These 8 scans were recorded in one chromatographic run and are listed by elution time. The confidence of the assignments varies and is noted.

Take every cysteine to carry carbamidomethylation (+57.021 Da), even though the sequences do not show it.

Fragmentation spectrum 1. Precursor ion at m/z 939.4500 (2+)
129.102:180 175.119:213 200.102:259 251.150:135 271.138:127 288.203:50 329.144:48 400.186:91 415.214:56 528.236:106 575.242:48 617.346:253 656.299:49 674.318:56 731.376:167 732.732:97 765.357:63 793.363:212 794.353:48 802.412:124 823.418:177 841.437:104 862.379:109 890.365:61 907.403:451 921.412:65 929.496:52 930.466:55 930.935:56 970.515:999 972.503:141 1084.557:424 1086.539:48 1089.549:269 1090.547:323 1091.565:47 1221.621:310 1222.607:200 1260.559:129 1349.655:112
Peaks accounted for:
175.119  y1 +R
288.203  y2 +I
617.346  y5 +PTM
731.376  y6 +N
802.412  y7 +A
970.515  y9 +PA
1084.557  y10 +N
1221.621  y11 +H
1349.655  y12 +Q
200.102  b2 +AQ
271.138  b3 +A
400.186  b4 +E
528.236  b5 +Q
656.299  b6 +Q
793.363  b7 +H
907.403  b8 +N
1260.559  b12
890.365  b8-NH3
329.144  internal QAE
ID: AQAEQQHNPAANPTMIR as its M+1 isotope
Conf.: strong, 90%
Other possibilities: none
Chemical formula: C77H125N27O26S
Matched intensity: 64%

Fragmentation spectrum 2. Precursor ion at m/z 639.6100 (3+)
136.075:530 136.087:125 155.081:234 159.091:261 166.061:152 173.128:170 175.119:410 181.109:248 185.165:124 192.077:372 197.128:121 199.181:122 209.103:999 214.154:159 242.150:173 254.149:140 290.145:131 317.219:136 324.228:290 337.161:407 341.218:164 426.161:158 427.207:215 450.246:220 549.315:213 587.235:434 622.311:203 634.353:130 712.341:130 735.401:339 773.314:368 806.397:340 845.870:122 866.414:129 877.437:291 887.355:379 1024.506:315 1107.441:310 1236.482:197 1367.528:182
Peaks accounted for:
175.119  y1 +R
290.145  y2 +D
427.207  y3 +H
587.235  y4 +C
773.314  y5 +W
887.355  y6 +N
1107.441  y8 +GY
1236.482  y9 +E
1367.528  y10 +M
209.103  b2 +AH
337.161  b3 +Q
450.246  b4 +L
549.315  b5 +V
866.414  b8 +MEG
181.109  a2
214.154  internal QL-CO
242.150  internal QL
341.218  internal QLV
136.075  imm. Y
159.091  imm. W
ID: AHQLVMEGYNWCHDR as its M+1 isotope
Conf.: strong, 90%
Other possibilities: none
Chemical formula: C82H118N26O24S2
Matched intensity: 60%

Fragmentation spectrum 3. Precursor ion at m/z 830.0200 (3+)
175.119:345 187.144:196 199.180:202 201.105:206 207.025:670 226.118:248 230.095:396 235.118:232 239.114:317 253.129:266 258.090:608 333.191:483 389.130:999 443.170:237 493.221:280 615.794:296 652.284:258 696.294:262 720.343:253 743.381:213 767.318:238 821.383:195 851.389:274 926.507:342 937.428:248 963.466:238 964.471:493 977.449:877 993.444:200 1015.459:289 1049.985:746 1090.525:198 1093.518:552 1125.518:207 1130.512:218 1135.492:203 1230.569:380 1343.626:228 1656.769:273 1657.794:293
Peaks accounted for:
333.191  y2 +WK
493.221  y3 +C
720.343  y5 +NL
851.389  y6 +M
964.471  y7 +L
1093.518  y8 +E
1230.569  y9 +H
615.794  y9++
1656.769  y13
937.428  y15++ +GC
1049.985  y17++ +PQ
389.130  b3 +MPC
201.105  a2
226.118  internal PQ
230.095  internal PC-CO
258.090  internal PC
443.170  internal CPQG
ID: MPCPQGCPESLHELMNLCWK as its M+1 isotope
Conf.: strong, 85%
Other possibilities: MPCPQ[Deamidated]GCPESLHELMNLCWK (very weak, 5%)
Either deamidation, or the instrument picked a heavier isotope.
Chemical formula: C105H163N29O31S5
Matched intensity: 51%

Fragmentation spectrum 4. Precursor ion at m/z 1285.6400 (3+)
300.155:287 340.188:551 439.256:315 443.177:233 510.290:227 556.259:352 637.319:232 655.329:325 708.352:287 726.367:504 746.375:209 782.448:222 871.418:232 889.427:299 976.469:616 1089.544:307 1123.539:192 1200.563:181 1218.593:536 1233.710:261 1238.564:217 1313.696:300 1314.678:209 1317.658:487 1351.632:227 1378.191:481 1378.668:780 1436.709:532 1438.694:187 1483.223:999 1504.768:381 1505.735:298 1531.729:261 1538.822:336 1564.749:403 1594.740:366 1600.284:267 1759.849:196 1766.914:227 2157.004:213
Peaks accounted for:
782.448  y7
1538.822  y15
1766.914  y18 +GGN
1483.223  y29++
1564.749  y30++ +Y
1600.284  y31++ +A
443.177  b4
556.259  b5 +L
655.329  b6 +V
726.367  b7 +A
889.427  b8 +Y
637.319  b6-H2O
708.352  b7-H2O
871.418  b8-H2O
1378.668  b13-NH3
340.188  internal PEL
439.256  internal PELV
510.290  internal PELVA
ID: DTPELVAYPLPQASSSYMHGGNPSGSVVMVSGLHQLK as its M+1 isotope
Conf.: strong, 90%
Other possibilities: none
Chemical formula: C169H265N45O54S2
Matched intensity: 49%

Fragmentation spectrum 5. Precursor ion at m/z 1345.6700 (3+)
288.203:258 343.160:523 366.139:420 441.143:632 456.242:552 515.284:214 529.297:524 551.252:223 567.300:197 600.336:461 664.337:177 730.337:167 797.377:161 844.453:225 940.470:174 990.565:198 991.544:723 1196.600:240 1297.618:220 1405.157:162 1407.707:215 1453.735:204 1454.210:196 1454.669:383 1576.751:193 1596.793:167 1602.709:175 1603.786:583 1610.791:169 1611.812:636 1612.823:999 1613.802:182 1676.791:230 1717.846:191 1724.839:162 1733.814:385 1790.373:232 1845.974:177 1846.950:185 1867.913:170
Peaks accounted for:
529.297  y5
600.336  y6 +A
844.453  y8 +ML
1407.707  y13
1846.950  y17
1196.600  y22++
1454.210  y27++
1596.793  y30++ +TAI
1676.791  y31++ +C
1733.814  y32++ +N
1790.373  y33++ +L
343.160  b4
456.242  b5 +L
1724.839  y32-H2O++
ID: GDVALLNCTAIVNTSNESLTDKN[Deamidated]PVSESIFMLAGPDLK
Conf.: weak, 45%
Other possibilities: GDVALLNCTAIVN[Deamidated]TSNESLTDKNPVSESIFMLAGPDLK (very weak, 25%); GDVALLNCTAIVNTSN[Deamidated]ESLTDKNPVSESIFMLAGPDLK (very weak, 20%)
These differ only in where the modification sits.

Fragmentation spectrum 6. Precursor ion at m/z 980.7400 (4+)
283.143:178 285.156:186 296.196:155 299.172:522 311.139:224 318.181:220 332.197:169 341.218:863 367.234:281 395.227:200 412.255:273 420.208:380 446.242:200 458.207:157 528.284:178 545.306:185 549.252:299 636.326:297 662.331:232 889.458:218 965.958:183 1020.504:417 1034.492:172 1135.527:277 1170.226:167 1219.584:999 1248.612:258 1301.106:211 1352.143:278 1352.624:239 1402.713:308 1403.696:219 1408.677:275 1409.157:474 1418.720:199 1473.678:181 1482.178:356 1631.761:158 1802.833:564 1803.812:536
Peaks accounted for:
420.208  y4
549.252  y5 +E
662.331  y6 +L
889.458  y8 +NL
1020.504  y9 +M
1135.527  y10 +D
1248.612  y11 +I
1802.833  y16
965.958  y17++ +K
1034.492  y18++ +H
1219.584  y21++ +PCL
1301.106  y22++ +Y
1482.178  y25++ +FNT
341.218  b3 +LNL
412.255  b4 +A
1473.678  y25-NH3++
395.227  b4-NH3
285.156  internal VAN
299.172  internal NLA
318.181  internal AFV
332.197  internal LAF
446.242  internal NLAF
636.326  internal PCLHK
ID: LNLAFVANLFNTYPCLHKPNNNDIDMNLLEGESK as its M+1 isotope
Conf.: moderate, 65%
Other possibilities: LNLAFVAN[Deamidated]LFNTYPCLHKPNNNDIDMNLLEGESK (very weak, 10%); LNLAFVANLFN[Deamidated]TYPCLHKPNNNDIDMNLLEGESK (very weak, 10%)

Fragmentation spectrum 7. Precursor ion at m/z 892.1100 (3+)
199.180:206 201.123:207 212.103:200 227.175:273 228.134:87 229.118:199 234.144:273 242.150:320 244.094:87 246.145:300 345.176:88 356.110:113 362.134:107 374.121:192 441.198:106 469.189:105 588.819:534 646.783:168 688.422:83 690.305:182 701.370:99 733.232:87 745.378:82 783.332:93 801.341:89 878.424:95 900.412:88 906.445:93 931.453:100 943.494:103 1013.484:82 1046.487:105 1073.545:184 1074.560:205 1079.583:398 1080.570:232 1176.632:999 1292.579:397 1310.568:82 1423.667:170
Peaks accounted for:
234.144  y2 +SK
688.422  y6
1079.583  y9 +PYM
1176.632  y10 +P
588.819  y10++
374.121  b3 +EED
801.341  b6 +LQW
900.412  b7 +V
1013.484  b8 +L
345.176  y3-H2O
356.110  b3-H2O
469.189  b4-H2O
783.332  b6-H2O
199.180  internal LL-CO
201.123  internal DL-CO
212.103  internal PN
227.175  internal LL
229.118  internal DL
242.150  internal LQ
701.370  internal PPYMVL
ID: EEDLQWVLTDGPNPPYMVLLESK as its M+1 isotope
Conf.: strong, 85%
Other possibilities: EEDLQWVLTDGPN[Deamidated]PPYMVLLESK (very weak, 5%)
Either deamidation, or the instrument picked a heavier isotope.
Chemical formula: C121H185N27O39S
Matched intensity: 61%

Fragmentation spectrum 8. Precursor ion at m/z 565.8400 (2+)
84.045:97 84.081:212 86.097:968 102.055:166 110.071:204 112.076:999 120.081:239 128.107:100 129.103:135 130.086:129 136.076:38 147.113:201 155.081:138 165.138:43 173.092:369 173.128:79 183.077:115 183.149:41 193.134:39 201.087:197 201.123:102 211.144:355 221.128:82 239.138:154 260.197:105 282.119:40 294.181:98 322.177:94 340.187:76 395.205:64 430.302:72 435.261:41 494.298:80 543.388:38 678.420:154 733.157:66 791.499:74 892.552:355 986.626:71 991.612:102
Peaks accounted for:
147.113  y1 +K
294.181  y2 +F
494.298  y4 +SL
678.420  y6 +LA
791.499  y7 +L
892.552  y8 +T
991.612  y9 +V
239.138  b2 +[Acetyl]-PV
340.187  b3 +T
129.103  y1-H2O
130.086  y1-NH3
221.128  b2-H2O
322.177  b3-H2O
435.261  b4-H2O
112.076  a1
211.144  a2
173.128  internal VT-CO
201.123  internal VT
84.081  imm. K-NH3
86.097  imm. L/I
120.081  imm. F
ID: [Acetyl]-PVTLLASLFK
Conf.: strong, 90%
Other possibilities: none
Chemical formula: C55H91N11O14
Precursor mass error: -8.2 ppm
Matched intensity: 70%

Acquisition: In terms of species, the sample is from Homo sapiens. Experimental condition: strain: OVISE; material: cultured cells; genotype: ARID1A mutant with tet-inducible wild-type ARID1A; treatment: vehicle (DMSO); time: 96 h; medium: RPMI 1640 with 10% fetal calf serum. The proteins had been digested by trypsin. Fragmentation by HCD.